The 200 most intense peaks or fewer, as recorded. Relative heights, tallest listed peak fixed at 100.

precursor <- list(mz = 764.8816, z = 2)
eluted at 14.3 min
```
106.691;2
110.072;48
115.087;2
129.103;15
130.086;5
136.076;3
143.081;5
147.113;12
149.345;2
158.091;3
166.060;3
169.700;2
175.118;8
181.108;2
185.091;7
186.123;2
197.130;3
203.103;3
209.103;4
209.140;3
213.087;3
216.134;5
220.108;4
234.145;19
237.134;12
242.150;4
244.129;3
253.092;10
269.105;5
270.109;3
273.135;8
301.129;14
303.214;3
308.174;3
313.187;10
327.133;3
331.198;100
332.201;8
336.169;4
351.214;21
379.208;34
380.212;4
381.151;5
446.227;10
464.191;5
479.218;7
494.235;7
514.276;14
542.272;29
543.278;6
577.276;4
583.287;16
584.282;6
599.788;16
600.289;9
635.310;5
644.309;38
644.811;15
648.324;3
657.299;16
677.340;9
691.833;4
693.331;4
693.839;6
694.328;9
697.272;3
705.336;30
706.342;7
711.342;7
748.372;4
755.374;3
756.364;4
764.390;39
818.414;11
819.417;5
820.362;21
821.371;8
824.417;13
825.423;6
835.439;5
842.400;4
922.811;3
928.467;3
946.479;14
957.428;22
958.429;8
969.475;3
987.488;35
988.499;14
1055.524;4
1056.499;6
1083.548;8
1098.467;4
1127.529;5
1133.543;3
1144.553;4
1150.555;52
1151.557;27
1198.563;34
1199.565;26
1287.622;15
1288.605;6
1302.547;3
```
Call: AAVHYYLQHDPSK
How sure: 0.99
Modified residues: none; Molecular formula: C70H101N19O20; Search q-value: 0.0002; Organism: Vibrio cholerae; Precursor neutral mass: 1527.749 Da; Order not fixed by the main ion series: none
Annotation:
mz,ion
110.072,H immonium
115.087,a2
129.103,y1-18
130.086,y1-17
136.076,Y immonium
143.081,b2
147.113,y1
185.091,internal-PS
209.140,internal-VH-28
213.087,internal-DP
216.134,y2-18
234.145,y2
237.134,internal-VH
242.150,b3
253.092,internal-HD
273.135,internal-HY-28
301.129,internal-HY
308.174,internal-AVH
313.187,y3-18
327.133,internal-YY
331.198,y3
332.201,y3 13C
351.214,a4
379.208,b4
380.212,b4 13C
381.151,internal-QHD
446.227,y4
464.191,internal-HYY
494.235,internal-LQHD
514.276,a5
542.272,b5
543.278,b5 13C
577.276,internal-HYYL
583.287,y5
599.788,b10(2+)
600.289,b10(2+) 13C
635.310,y10-18(2+)
644.309,y10(2+)
644.811,y10(2+) 13C
648.324,b11(2+)
677.340,a6
691.833,b12(2+)
693.331,y6-18
693.839,y11(2+)
705.336,b6
706.342,b6 13C
711.342,y6
756.364,precursor-17(2+)
818.414,b7
819.417,b7 13C
824.417,y7
825.423,y7 13C
928.467,b8-18
946.479,b8
969.475,y8-18
987.488,y8
988.499,y8 13C
1083.548,b9
1133.543,y9-17
1150.555,y9
1151.557,y9 13C
1198.563,b10
1199.565,b10 13C
1287.622,y10

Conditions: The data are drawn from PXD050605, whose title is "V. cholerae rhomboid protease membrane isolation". Taxonomy: Vibrio cholerae O1 biovar El Tor str. N16961. The digestion used trypsin. Instrument = Orbitrap Fusion Lumos.